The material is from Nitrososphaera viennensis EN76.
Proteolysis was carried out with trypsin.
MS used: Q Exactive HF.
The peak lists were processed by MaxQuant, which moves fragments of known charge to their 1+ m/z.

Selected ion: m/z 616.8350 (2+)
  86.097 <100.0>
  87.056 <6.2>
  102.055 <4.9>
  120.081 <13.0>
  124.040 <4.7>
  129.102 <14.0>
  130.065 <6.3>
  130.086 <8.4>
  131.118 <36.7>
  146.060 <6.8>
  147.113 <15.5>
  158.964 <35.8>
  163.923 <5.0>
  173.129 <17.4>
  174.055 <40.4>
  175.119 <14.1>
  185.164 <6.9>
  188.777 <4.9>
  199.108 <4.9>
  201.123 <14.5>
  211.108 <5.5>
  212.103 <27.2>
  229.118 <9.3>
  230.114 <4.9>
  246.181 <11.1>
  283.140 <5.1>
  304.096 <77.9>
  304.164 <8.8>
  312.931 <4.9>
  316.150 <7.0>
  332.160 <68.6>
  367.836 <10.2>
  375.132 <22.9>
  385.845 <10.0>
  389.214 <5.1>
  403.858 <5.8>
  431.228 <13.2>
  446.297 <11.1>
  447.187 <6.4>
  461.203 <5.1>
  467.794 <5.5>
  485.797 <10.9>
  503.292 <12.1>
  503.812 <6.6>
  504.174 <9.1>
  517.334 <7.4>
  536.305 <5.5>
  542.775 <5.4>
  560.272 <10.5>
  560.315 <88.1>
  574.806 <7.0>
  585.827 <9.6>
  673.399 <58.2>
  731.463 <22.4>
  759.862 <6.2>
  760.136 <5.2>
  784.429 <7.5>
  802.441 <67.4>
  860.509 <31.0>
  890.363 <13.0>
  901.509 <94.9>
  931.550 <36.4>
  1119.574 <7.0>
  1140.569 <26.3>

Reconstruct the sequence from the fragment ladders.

The neutral mass calculated from the precursor m/z 616.8350 and charge 2+ is 1231.655 Da.

y-ion series, C-terminus onward, starting at 19.018 (water plus a proton):
y1 175.119: +156.101 = R
y 503.292: +328.173 = a gap, left open
y 560.315: +57.023 = G
y 673.399: +113.084 = L/I
y 802.441: +129.042 = E
y 901.509: +99.068 = V
y 1119.574: +218.065 = a gap that fits A + M(+15.99), or M + S (order open)
Last y -> MH+ (whole peptide): 113.09 = L/I

b-ion series, N-terminus onward, starting at 1.007 (a proton):
b 332.160: +331.153 = a gap, left open
b 431.228: +99.068 = V
b 560.272: +129.044 = E

Sequence with mass gaps: L[218.065 Da]VELG[328.173 Da]R. Mass does not tell L from I, so L stands for either.

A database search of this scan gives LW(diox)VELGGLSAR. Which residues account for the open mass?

218.065: W(diox), 218.069 by calculation
328.173: GLSA, 328.175 by calculation
Its calculated mass is 1231.656 Da, and the precursor gives 1231.655.

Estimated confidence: fairly high
Peak assignments:
* 175.12 = y1
* 503.29 = y5
* 560.32 = y6
* 673.40 = y7
* 802.44 = y8
* 901.51 = y9
* 1119.57 = y10
* 332.16 = b2
* 431.23 = b3
* 560.27 = b4
* 784.43 = y8-18
* 304.16 = a2
* 173.13 = internal LS-28
* 201.12 = internal LS
* 211.11 = internal VE-18
* 229.12 = internal VE
* 447.19 = internal W(diox)VE
* 86.10 = imm L/I
* 102.06 = imm E